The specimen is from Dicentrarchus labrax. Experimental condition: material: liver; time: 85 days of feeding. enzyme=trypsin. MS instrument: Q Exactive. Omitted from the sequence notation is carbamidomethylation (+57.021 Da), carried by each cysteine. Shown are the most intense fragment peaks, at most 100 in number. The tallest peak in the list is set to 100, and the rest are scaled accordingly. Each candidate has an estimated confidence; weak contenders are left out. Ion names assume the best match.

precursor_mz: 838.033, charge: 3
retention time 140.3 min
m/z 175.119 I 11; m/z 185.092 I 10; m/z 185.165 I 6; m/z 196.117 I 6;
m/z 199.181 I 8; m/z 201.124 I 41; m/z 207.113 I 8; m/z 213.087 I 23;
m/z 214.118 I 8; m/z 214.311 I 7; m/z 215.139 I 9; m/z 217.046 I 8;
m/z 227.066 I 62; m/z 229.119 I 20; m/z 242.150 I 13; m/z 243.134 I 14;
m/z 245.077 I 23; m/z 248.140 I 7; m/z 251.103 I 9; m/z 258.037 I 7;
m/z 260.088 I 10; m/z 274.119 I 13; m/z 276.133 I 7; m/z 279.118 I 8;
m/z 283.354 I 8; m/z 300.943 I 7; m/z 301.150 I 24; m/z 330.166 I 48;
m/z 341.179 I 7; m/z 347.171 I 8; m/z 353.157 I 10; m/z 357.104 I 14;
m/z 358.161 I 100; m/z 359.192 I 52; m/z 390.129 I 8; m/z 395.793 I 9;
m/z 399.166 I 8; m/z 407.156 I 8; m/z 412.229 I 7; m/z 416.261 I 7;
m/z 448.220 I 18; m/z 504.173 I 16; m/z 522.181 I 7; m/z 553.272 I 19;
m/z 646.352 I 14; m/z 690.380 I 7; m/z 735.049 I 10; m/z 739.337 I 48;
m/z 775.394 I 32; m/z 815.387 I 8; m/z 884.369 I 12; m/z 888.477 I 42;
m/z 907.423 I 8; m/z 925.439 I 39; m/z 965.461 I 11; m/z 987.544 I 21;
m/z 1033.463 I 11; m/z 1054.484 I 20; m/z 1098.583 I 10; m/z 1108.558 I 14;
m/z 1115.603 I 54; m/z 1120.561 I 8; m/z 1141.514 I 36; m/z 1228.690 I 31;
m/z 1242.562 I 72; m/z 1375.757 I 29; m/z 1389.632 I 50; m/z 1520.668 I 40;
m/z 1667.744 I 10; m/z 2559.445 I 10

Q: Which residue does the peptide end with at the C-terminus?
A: That is lysine (K).

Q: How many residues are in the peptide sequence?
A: 23 amino acid residues.

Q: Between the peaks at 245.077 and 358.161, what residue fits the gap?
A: The gap amounts to 113.084; the matching residue is leucine or isoleucine (L/I) at residue mass 113.084.

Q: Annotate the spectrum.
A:
mz,ion
185.092,internal PD-CO
201.124,internal DL-CO
213.087,internal PD
227.066,b2-H2O+
229.119,internal DL
245.077,b2+
260.088,internal DGS
279.118,internal FM
330.166,a3+
341.179,y3-H2O+
358.161,b3+
359.192,y3+
407.156,internal DGSF
553.272,y5+
739.337,y7+
907.423,y9-H2O+
925.439,y9+
1054.484,y10+
1141.514,y11+
1242.562,y12+
1389.632,y13+
1520.668,y14+
1667.744,y15+

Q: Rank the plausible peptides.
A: [Acetyl]-SDLLDDGSFMFTSESVGEGHPDK
Certainty: firm
Other contenders: none found

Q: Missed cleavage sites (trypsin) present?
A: No, none.